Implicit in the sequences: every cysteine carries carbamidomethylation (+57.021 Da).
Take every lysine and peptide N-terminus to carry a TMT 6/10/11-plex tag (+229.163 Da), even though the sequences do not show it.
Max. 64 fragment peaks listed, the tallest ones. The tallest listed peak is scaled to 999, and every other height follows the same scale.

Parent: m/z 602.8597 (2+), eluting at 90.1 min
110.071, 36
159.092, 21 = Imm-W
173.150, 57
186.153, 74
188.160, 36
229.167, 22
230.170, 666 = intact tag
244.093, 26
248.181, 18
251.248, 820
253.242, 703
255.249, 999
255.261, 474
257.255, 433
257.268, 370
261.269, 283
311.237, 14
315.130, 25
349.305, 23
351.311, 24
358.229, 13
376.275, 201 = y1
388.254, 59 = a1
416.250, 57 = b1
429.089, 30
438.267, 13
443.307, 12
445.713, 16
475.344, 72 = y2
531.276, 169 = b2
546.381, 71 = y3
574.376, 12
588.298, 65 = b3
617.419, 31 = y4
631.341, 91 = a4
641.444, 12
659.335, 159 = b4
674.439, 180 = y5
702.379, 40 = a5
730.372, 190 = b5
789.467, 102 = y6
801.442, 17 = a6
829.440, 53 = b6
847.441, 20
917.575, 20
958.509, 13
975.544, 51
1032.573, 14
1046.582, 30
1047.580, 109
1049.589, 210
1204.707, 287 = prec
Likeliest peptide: WDGAAVK
Confidence: confident
Not ruled out: none
Modified residues: only the fixed ones
Mass error: +2.6 ppm
Matched intensity: 34%
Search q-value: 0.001
From protein: Signal peptidase complex subunit 2 (A0A3Q2DFQ4)
Location: 26-32
Protein's organism: Cyprinodon variegatus

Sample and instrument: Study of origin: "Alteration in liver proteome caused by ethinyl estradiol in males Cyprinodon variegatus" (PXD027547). Organism: Cyprinodon variegatus. Conditions of this sample: run type: fraction series; material: liver; sex: male; TMT mix: 5 ethinyl estradiol 100 ng/L pools and 5 solvent control (DMSO) pools; time: 7 days exposure. Digestion protease: trypsin. Instrument of acquisition: LTQ Orbitrap Elite.